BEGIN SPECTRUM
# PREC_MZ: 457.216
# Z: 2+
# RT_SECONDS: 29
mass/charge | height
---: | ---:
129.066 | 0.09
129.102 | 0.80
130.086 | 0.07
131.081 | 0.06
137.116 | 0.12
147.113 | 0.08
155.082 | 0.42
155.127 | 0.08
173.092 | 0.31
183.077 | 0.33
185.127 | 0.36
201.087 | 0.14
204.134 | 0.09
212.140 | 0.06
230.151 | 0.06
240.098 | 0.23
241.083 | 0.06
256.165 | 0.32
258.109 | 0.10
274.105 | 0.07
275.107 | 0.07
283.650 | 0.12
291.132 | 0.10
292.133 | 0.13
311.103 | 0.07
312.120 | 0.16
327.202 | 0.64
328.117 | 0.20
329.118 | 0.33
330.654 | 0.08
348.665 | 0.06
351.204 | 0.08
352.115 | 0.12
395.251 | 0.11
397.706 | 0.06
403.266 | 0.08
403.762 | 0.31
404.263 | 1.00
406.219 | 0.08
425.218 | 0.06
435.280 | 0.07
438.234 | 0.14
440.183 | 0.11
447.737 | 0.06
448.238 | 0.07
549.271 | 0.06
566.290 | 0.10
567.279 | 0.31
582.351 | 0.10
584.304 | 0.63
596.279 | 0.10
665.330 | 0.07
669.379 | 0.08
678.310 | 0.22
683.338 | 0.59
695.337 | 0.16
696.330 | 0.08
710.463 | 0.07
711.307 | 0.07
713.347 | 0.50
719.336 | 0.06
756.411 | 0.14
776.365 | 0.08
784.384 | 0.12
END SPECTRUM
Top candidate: EAEQEAAR(+10)
Certainty: 99%
Mods: a heavy SILAC label on R8
Chemical formula: C29[13C]6H58N8[15N]4O16
Calculated monoisotopic mass: 912.4176 Da
Intensity explained: 39%
Backbone bonds with an ion: 6 of 7
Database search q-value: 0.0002
Protein match: Plectin (PLEC, Q15149)
Position in protein: 2278-2285
Organism: Homo sapiens
Order taken from the database: Q4-E5
Annotated peaks:
a_2	173.092
b_2-H2O	183.077
y_1	185.127
b_2	201.087
y_2	256.165
y_5-H2O(2+)	283.650
b_3-H2O	312.120
y_3	327.202
y_6-NH3(2+)	348.665
y_4-H2O	438.234
b_4-H2O	440.183
y_5-H2O	566.290
y_5-NH3	567.279
y_5	584.304
y_6-H2O	695.337
y_6	713.347
y_7	784.384

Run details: Sampled organism(s): Homo sapiens. The study asks how the stress granule nucleator G3BP1 partitions mRNAs and proteins under arsenite-induced oxidative stress in prostate cancer PC-3 cells. For proteomics, APEX proximity labelling compared heavy SILAC cells expressing APEX-G3BP1 with light SILAC cells expressing empty APEX vector, with or without arsenite. Biotinylated proteins were pulled down with streptavidin and the light and heavy samples were mixed per run. Conditions of this sample: strain: PC-3; material: cells; extract: streptavidin pull-down of APEX-biotinylated proteins; silac mix: light empty-vector APEX control and heavy APEX-G3BP1. Cleavage enzyme: trypsin. MS instrument: Orbitrap Fusion Lumos | fragmentation: HCD.